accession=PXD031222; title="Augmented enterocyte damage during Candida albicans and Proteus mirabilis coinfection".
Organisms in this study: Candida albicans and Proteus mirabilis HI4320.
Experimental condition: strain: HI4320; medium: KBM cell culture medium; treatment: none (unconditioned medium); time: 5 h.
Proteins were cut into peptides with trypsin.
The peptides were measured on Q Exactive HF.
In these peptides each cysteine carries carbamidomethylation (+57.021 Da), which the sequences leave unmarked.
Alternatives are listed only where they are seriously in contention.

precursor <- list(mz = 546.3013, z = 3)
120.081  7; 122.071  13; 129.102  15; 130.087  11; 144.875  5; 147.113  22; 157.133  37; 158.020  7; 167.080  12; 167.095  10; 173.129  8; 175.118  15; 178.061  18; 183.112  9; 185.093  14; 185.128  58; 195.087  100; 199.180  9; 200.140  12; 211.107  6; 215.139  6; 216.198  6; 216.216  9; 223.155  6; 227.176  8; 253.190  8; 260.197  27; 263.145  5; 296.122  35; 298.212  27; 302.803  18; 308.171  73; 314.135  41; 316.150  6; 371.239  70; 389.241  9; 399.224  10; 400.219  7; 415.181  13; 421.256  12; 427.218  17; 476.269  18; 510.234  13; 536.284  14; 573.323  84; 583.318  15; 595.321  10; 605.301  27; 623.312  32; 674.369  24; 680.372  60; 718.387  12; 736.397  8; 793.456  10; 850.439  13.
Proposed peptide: GHIIDSINLTPSEIK (0.99)
Mods: none
Precursor mass error: -0.7 ppm
Backbone bonds with an ion: 13 of 14
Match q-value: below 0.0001
Residues the ladder does not order: G1-H2
Fragment annotation:
| m/z | ion |
|---|---|
| 129.102 | y1-18 |
| 130.087 | y1-17 |
| 147.113 | y1 |
| 167.080 | PS-18 internal |
| 167.095 | a2 |
| 185.093 | PS internal |
| 195.087 | b2 |
| 199.180 | II-28 internal |
| 215.139 | LT internal |
| 227.176 | II internal |
| 260.197 | y2 |
| 296.122 | PSE-18 internal |
| 308.171 | b3 |
| 314.135 | PSE internal |
| 316.150 | IDS internal |
| 389.241 | y3 |
| 399.224 | LTPS internal |
| 415.181 | TPSE internal |
| 421.256 | b4 |
| 427.218 | PSEI internal |
| 476.269 | y4 |
| 536.284 | b5 |
| 573.323 | y5 |
| 595.321 | a6 |
| 605.301 | b6-18 |
| 623.312 | b6 |
| 674.369 | y6 |
| 718.387 | b7-18 |
| 736.397 | b7 |
| 850.439 | b8 |
Probably co-isolated: ALILPPDPVR, 2+, precursor 545.83. Ions: y1 175.118, b2 185.128, b3 298.212, y3 371.239, y5 583.318, y6 680.372, y7 793.456